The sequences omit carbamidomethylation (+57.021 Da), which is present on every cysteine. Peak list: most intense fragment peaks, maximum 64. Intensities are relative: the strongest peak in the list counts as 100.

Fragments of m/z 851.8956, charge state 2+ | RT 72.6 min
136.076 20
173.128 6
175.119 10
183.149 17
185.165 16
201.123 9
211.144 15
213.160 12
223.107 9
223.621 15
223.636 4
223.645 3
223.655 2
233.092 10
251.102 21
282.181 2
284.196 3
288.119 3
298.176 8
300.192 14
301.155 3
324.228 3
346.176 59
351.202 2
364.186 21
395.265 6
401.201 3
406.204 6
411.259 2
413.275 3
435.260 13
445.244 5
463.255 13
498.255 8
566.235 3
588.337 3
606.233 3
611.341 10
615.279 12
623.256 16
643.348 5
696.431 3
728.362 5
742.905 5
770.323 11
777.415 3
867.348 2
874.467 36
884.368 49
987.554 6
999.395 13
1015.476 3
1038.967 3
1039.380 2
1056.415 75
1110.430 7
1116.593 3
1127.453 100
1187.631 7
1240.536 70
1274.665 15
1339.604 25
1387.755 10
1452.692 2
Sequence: YSIVIAGDNFGCGSSR 99%
Chemical formula: C72H111N21O25S | Calculated monoisotopic mass: 1701.7781 Da | Precursor error: -0.8 ppm | Share of listed intensity explained: 74% | Bonds covered: 12 of 15 | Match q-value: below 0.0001 | Protein's organism: Cajanus cajan | Order not fixed by the main ion series: Y1-S2, G13-S15
What each peak is: 136.08: imm. Y; 173.13: internal-SI-CO; 175.12: y1; 185.17: internal-IV-CO; 201.12: internal-SI; 213.16: internal-IV; 223.11: a2; 233.09: b2-H2O; 251.10: b2; 282.18: internal-SIV-H2O; 284.20: internal-VIA; 300.19: internal-SIV; 346.18: b3-H2O; 364.19: b3; 406.20: y4; 413.28: internal-SIVI; 435.26: a4; 445.24: b4-H2O; 463.26: b4; 566.24: y5; 606.23: y6-NH3; 623.26: y6; 770.32: y7; 867.35: y8-NH3; 884.37: y8; 999.40: y9; 1039.38: y10-NH3; 1056.42: y10; 1110.43: y11-NH3; 1127.45: y11; 1240.54: y12; 1339.60: y13; 1452.69: y14

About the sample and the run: Origin (species): Cajanus cajan. Sample conditions: material: leaf. Proteins were proteolysed with trypsin. MS/MS acquired on Q Exactive HF.